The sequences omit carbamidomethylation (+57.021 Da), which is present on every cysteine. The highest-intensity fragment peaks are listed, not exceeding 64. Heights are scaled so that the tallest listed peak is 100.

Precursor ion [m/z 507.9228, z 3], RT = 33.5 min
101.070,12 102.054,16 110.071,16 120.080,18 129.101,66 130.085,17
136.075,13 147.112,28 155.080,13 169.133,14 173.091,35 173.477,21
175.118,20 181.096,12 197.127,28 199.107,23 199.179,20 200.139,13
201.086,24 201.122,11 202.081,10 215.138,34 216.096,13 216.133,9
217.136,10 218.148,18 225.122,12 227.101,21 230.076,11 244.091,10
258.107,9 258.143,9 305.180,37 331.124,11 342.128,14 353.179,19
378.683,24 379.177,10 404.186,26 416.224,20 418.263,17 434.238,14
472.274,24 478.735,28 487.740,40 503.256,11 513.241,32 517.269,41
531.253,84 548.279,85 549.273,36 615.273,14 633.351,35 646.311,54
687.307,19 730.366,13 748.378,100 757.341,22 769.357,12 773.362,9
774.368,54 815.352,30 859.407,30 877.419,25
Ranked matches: {"KAFSNPEDTNLSAK": "99%"}
Modifications: none; Formula: C65H104N18O24; Theoretical neutral mass: 1520.7471 Da; Precursor mass error: -0.3 ppm; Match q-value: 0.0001; Order taken from the database: K1-A2, F3-S4, T9-N10
Matched peaks: 748.378 -> y7 | 548.279 -> b5 | 531.253 -> b5-NH3 | 129.101 -> y1-H2O | 774.368 -> b7 | 487.740 -> y9(2+) | 305.180 -> y3 | 633.351 -> y6 | 859.407 -> y8-H2O | 478.735 -> y9-H2O(2+) | 147.112 -> y1 | 877.419 -> y8 | 378.683 -> b7-H2O(2+) | 199.107 -> int(PE-CO) | 757.341 -> b7-NH3 | 227.101 -> int(PE) | 416.224 -> b4-H2O | 218.148 -> y2 | 120.080 -> imm F | 130.085 -> y1-NH3 | 418.263 -> y4 | 102.054 -> imm E | 434.238 -> b4 | 342.128 -> int(PED) | 216.096 -> int(TN) | 200.139 -> b2 | 730.366 -> y7-H2O | 331.124 -> int(DTN) | 201.122 -> y2-NH3 | 379.177 -> b7-NH3(2+) | 202.081 -> int(SN) | 258.143 -> y5-NH3(2+)

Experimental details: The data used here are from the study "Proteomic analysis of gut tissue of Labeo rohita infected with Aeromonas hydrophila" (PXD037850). Species: Labeo rohita. Sample details: material: intestine tissue; treatment: vehicle (PBS injection); time: 48 hours post infection. The proteins had been digested by trypsin. Recorded with HCD fragmentation (instrument: Orbitrap Fusion).